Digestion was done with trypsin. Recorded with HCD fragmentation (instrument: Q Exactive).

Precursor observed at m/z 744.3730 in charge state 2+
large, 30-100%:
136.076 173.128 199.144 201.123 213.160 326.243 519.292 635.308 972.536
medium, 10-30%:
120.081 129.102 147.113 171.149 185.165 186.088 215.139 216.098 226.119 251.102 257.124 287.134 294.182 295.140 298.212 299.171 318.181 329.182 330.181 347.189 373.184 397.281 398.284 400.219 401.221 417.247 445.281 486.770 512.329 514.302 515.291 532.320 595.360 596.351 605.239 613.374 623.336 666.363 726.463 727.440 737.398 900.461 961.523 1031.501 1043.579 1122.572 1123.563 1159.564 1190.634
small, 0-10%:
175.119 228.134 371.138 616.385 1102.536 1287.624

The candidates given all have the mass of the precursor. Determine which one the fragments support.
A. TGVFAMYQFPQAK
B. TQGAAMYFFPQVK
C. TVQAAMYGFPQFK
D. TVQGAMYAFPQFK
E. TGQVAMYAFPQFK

TVQGAMYAFPQFK, listed as D.

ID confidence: high
Explained peaks: 147.11 [y1], 294.18 [y2], 519.29 [y4], 666.36 [y5], 737.40 [y6], 900.46 [y7], 1031.50 [y8], 1102.54 [y9], 1159.56 [y10], 1287.62 [y11], 201.12 [b2], 329.18 [b3], 129.10 [y1-H2O], 173.13 [a2], 257.12 [internal-QGA], 373.18 [internal-FPQ], 120.08 [immonium F], 136.08 [immonium Y]